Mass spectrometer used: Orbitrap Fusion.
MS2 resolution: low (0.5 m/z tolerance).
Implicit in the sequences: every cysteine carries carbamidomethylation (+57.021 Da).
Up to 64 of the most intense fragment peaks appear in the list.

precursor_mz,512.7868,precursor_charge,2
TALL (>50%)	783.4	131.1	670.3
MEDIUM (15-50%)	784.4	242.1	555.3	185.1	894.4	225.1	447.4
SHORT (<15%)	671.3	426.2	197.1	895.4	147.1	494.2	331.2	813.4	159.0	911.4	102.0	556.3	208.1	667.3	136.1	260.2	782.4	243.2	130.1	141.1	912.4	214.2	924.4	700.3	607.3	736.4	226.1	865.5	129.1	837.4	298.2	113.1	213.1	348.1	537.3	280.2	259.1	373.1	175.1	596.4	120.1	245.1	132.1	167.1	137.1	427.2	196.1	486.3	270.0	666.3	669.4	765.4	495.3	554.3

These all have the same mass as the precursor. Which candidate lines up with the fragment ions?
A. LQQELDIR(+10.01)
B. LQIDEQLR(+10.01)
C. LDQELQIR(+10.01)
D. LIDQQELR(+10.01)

Option B. Compare the matched b and y ions: 5 for A, 8 for B, 6 for C and 5 for D.

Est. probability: 99%
Peak identities: 167.1 (y1-18), 185.1 (y1), 214.2 (a2), 225.1 (b2-17), 242.1 (b2), 280.2 (y2-18), 298.2 (y2), 426.2 (y3), 427.2 (y3 13C), 447.4 (y7-18^2), 537.3 (y4-18), 555.3 (y4), 556.3 (y4 13C), 670.3 (y5), 671.3 (y5 13C), 765.4 (y6-18), 783.4 (y6), 784.4 (y6 13C), 894.4 (y7-17), 895.4 (y7-17 13C), 911.4 (y7), 912.4 (y7 13C)